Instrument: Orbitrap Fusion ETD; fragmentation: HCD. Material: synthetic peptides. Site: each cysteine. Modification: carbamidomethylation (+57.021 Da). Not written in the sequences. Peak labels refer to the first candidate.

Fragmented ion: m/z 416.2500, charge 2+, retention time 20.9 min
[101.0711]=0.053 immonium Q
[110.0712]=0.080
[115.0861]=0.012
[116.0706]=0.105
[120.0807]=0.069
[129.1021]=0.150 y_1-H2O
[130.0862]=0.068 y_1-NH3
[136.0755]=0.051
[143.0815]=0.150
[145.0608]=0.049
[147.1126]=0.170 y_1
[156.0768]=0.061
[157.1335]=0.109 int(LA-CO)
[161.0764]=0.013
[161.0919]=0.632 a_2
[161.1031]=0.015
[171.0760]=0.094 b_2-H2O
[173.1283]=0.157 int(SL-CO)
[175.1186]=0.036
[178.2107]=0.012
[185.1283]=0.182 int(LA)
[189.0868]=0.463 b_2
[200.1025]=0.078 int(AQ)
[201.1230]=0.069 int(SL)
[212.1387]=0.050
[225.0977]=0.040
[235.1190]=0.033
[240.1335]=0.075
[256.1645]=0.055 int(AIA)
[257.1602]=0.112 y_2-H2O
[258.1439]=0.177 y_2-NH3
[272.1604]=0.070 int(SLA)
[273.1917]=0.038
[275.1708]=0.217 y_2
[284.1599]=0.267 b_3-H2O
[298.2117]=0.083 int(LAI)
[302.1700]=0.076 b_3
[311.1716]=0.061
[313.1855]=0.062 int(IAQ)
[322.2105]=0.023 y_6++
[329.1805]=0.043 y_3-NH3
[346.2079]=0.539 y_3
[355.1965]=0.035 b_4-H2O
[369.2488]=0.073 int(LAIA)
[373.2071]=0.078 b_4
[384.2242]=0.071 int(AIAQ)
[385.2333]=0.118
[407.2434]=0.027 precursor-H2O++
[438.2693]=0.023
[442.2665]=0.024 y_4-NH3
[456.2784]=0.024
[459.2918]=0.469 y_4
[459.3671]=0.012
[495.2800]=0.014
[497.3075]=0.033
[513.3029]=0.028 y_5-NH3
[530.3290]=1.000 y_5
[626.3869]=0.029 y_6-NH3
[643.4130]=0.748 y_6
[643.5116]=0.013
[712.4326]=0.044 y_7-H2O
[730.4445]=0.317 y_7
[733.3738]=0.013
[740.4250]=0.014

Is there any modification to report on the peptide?
None.

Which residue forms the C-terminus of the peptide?
It is lysine (K).

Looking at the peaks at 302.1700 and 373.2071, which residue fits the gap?
For a gap of 71.0371, the match is alanine (A), with residue mass 71.0371.

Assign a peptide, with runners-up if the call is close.
1. TSLAIAQK, confident